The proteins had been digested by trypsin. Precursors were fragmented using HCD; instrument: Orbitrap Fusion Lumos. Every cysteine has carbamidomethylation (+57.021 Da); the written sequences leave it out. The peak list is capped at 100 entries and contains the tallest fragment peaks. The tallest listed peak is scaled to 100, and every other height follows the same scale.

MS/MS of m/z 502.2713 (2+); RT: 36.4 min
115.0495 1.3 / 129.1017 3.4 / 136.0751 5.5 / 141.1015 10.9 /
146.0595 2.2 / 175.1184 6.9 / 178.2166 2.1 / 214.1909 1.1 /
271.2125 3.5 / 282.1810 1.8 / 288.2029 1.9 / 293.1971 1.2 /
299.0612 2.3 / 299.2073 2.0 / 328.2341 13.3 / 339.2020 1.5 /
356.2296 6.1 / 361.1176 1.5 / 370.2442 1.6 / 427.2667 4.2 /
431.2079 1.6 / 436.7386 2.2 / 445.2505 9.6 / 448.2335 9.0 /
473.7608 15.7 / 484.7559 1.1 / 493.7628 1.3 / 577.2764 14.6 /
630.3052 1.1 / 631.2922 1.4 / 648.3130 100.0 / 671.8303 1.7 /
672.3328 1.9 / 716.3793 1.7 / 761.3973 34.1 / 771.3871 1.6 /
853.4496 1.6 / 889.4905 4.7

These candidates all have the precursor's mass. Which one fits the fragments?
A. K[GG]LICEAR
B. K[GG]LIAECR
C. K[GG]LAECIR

Candidate C, K[GG]LAECIR. Matched ions (b and y): 4 for A, 4 for B and 8 for C.

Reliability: 99%
Peak identities:
* 175.12 = y1
* 288.20 = y2
* 328.23 = a2
* 339.20 = b2-NH3
* 356.23 = b2
* 361.12 = internal-AEC
* 427.27 = b3
* 431.21 = y3-NH3
* 448.23 = y3
* 493.76 = parent-NH3++
* 577.28 = y4
* 630.31 = y5-H2O
* 631.29 = y5-NH3
* 648.31 = y5
* 761.40 = y6